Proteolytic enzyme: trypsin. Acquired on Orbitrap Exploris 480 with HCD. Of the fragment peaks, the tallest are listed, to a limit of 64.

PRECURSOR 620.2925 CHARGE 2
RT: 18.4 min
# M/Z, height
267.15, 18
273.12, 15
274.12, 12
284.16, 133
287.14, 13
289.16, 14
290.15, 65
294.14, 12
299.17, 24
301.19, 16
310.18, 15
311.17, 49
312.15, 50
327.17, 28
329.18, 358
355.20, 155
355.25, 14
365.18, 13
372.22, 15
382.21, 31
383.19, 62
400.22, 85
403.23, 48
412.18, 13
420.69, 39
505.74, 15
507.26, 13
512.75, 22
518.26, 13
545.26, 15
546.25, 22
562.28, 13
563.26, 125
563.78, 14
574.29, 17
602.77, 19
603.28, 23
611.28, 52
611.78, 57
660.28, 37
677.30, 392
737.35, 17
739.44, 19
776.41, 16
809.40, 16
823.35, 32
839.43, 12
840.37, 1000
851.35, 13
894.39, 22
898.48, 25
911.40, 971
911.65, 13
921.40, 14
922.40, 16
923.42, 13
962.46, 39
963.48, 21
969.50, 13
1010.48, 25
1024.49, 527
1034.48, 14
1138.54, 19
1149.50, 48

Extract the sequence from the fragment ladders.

The precursor at m/z 620.2925, charge 2+, has a neutral mass of 1238.570 Da.

y ions: C-terminus first, starting mass water plus a proton (19.018):
y2 290.15: +271.13 = maybe D + R; order not shown
y3 403.23: +113.08 = L/I
y4 563.26: +160.03 = C(+57.02)
y5 677.30: +114.04 = N
y6 840.37: +163.07 = Y
y7 911.40: +71.03 = A
y8 1024.49: +113.09 = L/I
y9 1138.54: +114.05 = N
Subtracting the last y ion from MH+: 101.04 = T

b ions, from the N-terminus, starting at a proton (1.007):
b 329.18: +328.17 = an open gap
b 400.22: +71.04 = A

What the steps support is TNLAYNC[+57.0215]L<271.13>; they leave the rest open. L stands for leucine or isoleucine, which have the same mass.

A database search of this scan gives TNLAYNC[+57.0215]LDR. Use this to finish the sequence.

271.13: DR, 271.128 by calculation
Total: 1238.571 Da calculated, 1238.570 Da from the precursor.

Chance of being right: 99%
Ions assigned: 290.15 y2 +DR, 403.23 y3 +L, 563.26 y4 +C[+57.0215], 677.30 y5 +N, 840.37 y6 +Y, 420.69 y6^2+, 911.40 y7 +A, 1024.49 y8 +L, 512.75 y8^2+, 1138.54 y9 +N, 329.18 b3 +TNL, 400.22 b4 +A, 273.12 y2-NH3, 660.28 y5-NH3, 823.35 y6-NH3, 412.18 y6-NH3^2+, 894.39 y7-NH3, 311.17 b3-H2O, 312.15 b3-NH3, 382.21 b4-H2O, 383.19 b4-NH3, 546.25 b5-NH3, 301.19 a3, 372.22 a4, 611.28 parent-H2O^2+, 611.78 parent-NH3^2+, 299.17 int. NLA